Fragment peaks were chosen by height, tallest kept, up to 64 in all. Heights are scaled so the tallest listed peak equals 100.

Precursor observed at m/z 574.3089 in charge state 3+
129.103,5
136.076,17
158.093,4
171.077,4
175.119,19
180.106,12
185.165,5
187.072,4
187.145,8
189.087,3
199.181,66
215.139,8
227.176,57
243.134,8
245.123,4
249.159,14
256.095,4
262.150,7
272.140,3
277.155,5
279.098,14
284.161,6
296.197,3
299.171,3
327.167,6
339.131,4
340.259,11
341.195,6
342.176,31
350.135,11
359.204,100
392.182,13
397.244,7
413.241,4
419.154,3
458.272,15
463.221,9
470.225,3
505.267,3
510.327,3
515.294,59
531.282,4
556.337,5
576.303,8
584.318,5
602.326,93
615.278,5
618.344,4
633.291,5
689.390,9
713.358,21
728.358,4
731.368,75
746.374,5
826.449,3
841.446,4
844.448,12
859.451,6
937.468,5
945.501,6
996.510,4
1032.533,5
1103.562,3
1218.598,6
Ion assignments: -
Candidate sequences: no reliable match
Measured neutral mass: 1719.905 Da

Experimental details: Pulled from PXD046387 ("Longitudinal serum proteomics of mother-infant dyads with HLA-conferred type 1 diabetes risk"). This one is from Homo sapiens. Sample conditions: material: cord blood serum; clinical group: HLA-conferred type 1 diabetes risk; time: birth. The protease here was trypsin. How were the spectra acquired? On Q Exactive HF, using HCD.